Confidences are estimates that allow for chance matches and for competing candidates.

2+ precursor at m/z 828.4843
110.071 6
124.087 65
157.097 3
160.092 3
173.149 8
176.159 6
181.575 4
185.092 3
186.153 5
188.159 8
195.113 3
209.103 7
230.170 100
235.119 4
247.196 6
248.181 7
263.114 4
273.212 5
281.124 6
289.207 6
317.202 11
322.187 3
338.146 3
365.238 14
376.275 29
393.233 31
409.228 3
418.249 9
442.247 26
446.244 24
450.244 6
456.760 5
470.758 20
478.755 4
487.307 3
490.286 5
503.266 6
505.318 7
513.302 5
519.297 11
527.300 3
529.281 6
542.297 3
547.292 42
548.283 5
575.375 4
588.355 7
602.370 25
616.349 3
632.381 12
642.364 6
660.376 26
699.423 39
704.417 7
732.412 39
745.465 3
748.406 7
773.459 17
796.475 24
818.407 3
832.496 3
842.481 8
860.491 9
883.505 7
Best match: [+229.1629]-SETILSPPPEK[+229.1629]
Conf.: secure
Molecular formula: C69[13C]8H128N14[15N]2O23; Monoisotopic mass: 1654.9547 Da; Share of listed intensity explained: 54%; Neutral mass: 1654.954 Da
Annotated peaks:
mz,ion
376.275,y1
505.318,y2
602.370,y3
699.423,y4
796.475,y5
883.505,y6
317.202,b1
446.244,b2
547.292,b3
660.376,b4
773.459,b5
860.491,b6
487.307,y2-H2O
490.286,y7-NH3++
529.281,b3-H2O
642.364,b4-H2O
842.481,b6-H2O
289.207,a1
418.249,a2
519.297,a3
632.381,a4
745.465,a5
832.496,a6
230.170,whole tag

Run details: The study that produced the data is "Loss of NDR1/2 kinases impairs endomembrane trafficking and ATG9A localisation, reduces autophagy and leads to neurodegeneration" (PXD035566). Organism: Mus musculus. Experimental condition: strain: C57BL/6J background; material: hippocampus; time: postnatal day 20; extract: total proteome (phospho-enrichment flow-through), high-pH reversed-phase fraction; tmt mix: 5 control and 5 Ndr1/2 double knockout hippocampi; fraction: high-pH fraction 4. Proteolytic enzyme: trypsin. Acquisition: HCD on Orbitrap Eclipse.